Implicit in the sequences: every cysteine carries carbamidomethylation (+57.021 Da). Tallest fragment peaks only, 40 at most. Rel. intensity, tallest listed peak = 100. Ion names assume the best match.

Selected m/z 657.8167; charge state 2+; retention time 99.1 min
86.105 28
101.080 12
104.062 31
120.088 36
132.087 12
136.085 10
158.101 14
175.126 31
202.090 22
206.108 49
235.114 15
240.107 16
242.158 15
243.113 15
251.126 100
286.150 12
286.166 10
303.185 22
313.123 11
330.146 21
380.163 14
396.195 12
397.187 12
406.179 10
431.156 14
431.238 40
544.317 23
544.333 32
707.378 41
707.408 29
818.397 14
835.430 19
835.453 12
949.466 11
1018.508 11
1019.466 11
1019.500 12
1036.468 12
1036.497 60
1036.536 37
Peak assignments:
431.238 → y3+ +QQR
544.317 → y4+ +I
707.378 → y5+ +Y
835.453 → y6+ +Q
949.466 → y7+ +N
1036.536 → y8+ +S
286.150 → y2-NH3+
1018.508 → y8-H2O+
1019.500 → y8-NH3+
Hits:
1. MFSNQYIQQR (99%)
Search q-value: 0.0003 | Precursor neutral mass: 1313.619 Da | Order not fixed by the main ion series: M1-F2, Q8-R10

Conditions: Sample conditions: organism: Helicobacter pylori. Digestion of the proteins employed trypsin.